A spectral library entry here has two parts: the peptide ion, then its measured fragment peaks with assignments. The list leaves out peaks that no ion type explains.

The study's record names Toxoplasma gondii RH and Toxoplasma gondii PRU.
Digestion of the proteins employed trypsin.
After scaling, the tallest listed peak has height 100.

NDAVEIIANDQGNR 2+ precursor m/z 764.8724
175.120 10 y1
230.077 12 b2
301.116 24 b3
400.183 7 b4
474.244 23 y4
703.320 13 y6
774.347 34 y7
887.431 93 y8
1000.517 56 y9
1129.548 100 y10
Probability correct: 99%